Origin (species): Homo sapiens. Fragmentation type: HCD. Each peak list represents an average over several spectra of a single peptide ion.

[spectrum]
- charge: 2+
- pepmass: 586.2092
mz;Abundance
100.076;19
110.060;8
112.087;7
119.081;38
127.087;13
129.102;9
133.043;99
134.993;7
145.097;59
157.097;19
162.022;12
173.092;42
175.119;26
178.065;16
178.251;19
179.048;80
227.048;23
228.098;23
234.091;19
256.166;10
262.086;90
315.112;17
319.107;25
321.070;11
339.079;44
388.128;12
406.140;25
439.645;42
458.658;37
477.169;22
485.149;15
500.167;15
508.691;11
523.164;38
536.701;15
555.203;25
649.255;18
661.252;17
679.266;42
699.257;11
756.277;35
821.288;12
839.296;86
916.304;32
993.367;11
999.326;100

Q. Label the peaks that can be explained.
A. 112.087 is immonium R-NH3, 133.043 is immonium C(cam), 145.097 is a(2), 173.092 is b(2), 179.048 is y(1), 234.091 is TC[Carbamidomethyl]-CO internal, 262.086 is TC[Carbamidomethyl] internal, 315.112 is b(3)-H2O, 321.070 is y(2)-H2O, 339.079 is y(2), 477.169 is C[Carbamidomethyl]C[Carbamidomethyl]R internal, 500.167 is y(7)^2, 523.164 is y(4), 649.255 is b(5), 661.252 is y(5)-H2O, 679.266 is y(5), 821.288 is y(6)-H2O, 839.296 is y(6), 993.367 is b(8), 999.326 is y(7)

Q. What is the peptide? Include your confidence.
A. ATC[Carbamidomethyl]C[Carbamidomethyl]RPSC[Carbamidomethyl]C[Carbamidomethyl], 99%

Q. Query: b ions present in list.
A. b2, b5 and b8.

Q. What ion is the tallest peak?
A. The ion observed at m/z 999.326 is y(7). It represents the last 7 residues (CCRPSCC), charge 1+.

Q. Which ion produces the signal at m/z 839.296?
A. m/z 839.296, ion y(6), the last 6 residues (CRPSCC), charge 1+.